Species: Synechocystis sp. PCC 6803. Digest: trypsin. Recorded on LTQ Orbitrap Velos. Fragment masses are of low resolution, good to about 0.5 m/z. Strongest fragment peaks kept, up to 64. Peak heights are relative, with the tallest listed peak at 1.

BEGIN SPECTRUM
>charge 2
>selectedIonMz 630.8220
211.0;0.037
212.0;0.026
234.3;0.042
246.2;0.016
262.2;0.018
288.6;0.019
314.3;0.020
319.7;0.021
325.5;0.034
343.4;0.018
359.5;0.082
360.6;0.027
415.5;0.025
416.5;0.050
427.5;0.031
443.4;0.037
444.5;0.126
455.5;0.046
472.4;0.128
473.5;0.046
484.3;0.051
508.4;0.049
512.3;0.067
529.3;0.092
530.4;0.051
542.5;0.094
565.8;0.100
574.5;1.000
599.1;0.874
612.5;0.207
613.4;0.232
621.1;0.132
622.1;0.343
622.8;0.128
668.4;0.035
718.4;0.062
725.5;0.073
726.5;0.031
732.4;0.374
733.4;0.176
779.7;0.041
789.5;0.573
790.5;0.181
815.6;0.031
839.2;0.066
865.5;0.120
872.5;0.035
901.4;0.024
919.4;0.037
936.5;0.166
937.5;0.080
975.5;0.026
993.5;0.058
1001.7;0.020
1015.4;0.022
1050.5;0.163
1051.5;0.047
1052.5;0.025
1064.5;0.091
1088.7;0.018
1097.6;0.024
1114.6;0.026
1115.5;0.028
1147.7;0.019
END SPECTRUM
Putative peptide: LPNFGP[+15.9949]GAMNVK, tentative, 50% / LPNFGPGAM[+15.9949]NVK, tentative, 50%
The doubt is over which residue is modified.
Protein match: NAD(P)H-quinone oxidoreductase chain 5 (ndhF, Q55429)
Taxon: Synechocystis sp.
Neutral mass: 1259.629 Da
Peak identities (top candidate): 246.2 (y2), 472.4 (b4), 473.5 (b4 isotope), 512.3 (b5-NH3), 529.3 (b5), 574.5 (y11++), 622.1 (precursor-H2O++), 732.4 (y7), 733.4 (y7 isotope), 789.5 (y8), 790.5 (y8 isotope), 901.4 (b9), 919.4 (y9-NH3), 936.5 (y9), 937.5 (y9 isotope), 1015.4 (b10), 1050.5 (y10), 1051.5 (y10 isotope), 1097.6 (b11-NH3), 1114.6 (b11)